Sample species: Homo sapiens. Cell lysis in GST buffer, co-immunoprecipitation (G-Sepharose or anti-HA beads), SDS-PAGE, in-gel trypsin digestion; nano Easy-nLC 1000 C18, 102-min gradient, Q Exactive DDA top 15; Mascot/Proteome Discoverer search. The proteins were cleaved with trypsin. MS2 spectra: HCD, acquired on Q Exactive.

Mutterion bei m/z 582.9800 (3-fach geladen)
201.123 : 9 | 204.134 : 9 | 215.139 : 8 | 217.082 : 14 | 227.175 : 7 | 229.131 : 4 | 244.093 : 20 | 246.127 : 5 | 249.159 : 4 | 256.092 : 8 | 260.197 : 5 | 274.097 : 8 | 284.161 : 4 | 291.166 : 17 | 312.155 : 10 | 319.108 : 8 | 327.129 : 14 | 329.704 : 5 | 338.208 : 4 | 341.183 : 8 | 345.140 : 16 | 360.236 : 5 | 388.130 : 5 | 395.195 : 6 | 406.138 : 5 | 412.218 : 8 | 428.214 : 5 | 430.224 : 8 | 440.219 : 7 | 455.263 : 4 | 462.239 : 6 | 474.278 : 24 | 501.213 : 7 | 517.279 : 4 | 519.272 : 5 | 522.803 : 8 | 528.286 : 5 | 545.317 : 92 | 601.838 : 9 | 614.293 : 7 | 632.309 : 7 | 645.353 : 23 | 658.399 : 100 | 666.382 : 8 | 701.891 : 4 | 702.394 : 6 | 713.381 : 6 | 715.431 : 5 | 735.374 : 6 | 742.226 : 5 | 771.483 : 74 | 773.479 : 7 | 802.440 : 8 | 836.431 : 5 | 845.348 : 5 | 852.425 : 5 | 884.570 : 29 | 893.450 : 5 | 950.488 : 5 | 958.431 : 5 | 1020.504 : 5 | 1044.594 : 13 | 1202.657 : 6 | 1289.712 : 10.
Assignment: AGDTLSGTC(+57.02)LLIANK(+57.02)R, 0.75; alternatively something unlisted, 0.25
Fragment annotation: 201.123 internal LS | 215.139 internal TL | 217.082 internal DT | 227.175 internal LL | 229.131 y3-NH3²⁺ | 244.093 b3 | 319.108 internal GTC(+57.02) | 327.129 b4-H2O | 329.704 y5²⁺ | 345.140 b4 | 360.236 y2 | 406.138 internal SGTC(+57.02) | 440.219 b5-H2O | 474.278 y3 | 522.803 y8²⁺ | 528.286 y4-NH3 | 545.317 y4 | 601.838 y10²⁺ | 645.353 y11²⁺ | 658.399 y5 | 701.891 y12²⁺ | 702.394 y12²⁺ 13C | 771.483 y6 | 845.348 b9-H2O | 884.570 y7 | 958.431 b10-H2O | 1044.594 y8 | 1202.657 y10 | 1289.712 y11